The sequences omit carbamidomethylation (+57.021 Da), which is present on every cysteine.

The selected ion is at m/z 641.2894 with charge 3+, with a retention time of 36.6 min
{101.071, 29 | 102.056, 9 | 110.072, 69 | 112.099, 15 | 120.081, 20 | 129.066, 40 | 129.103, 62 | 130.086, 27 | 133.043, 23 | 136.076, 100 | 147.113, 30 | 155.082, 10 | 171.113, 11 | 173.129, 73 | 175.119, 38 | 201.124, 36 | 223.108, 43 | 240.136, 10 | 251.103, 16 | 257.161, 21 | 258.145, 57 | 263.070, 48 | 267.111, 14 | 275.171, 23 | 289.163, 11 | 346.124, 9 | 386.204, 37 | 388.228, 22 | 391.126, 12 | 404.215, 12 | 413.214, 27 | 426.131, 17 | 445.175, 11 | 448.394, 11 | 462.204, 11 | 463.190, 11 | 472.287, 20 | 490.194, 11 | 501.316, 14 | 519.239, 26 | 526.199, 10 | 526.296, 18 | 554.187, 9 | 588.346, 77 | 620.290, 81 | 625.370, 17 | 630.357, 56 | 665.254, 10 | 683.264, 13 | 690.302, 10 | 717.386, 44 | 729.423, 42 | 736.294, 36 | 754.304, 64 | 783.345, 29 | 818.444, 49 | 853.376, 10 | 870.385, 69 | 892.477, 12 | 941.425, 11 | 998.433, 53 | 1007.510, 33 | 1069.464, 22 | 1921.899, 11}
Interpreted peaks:
- 147.113: y1 +K
- 275.171: y2 +Q
- 404.215: y3 +E
- 519.239: y4 +D
- 620.290: y5 +T
- 783.345: y6 +Y
- 870.385: y7 +S
- 941.425: y8 +A
- 998.433: y9 +G
- 1069.464: y10 +A
- 201.124: b2 +TV
- 463.190: b4 +M(ox)D
- 683.264: b6 +YG
- 754.304: b7 +A
- 853.376: b8 +V
- 129.103: y1-H2O
- 130.086: y1-NH3
- 257.161: y2-H2O
- 258.145: y2-NH3
- 386.204: y3-H2O
- 462.204: y8-H2O^2
- 445.175: b4-H2O
- 665.254: b6-H2O
- 736.294: b7-H2O
- 173.129: a2
- 129.066: GA internal
- 171.113: AV internal
- 223.108: SY-CO internal
- 251.103: SY internal
- 263.070: M(ox)D internal
- 346.124: TDE internal
- 426.131: M(ox)DY internal
- 101.071: immonium Q
- 102.056: immonium E
- 136.076: immonium Y
Putative IDs:
1. TVM(ox)DYGAVAGASYTDEQK (near certain, 99%)
Mods: oxidation on M3 | Elemental formula: C81H124N20O32S | Mass error: +2.7 ppm

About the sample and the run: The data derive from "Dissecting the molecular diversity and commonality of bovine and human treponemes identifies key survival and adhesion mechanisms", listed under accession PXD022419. The sample: organism: Treponema pedis; material: cell pellet. Proteins were digested with trypsin. The mass spectrometer used for acquisition was Q Exactive.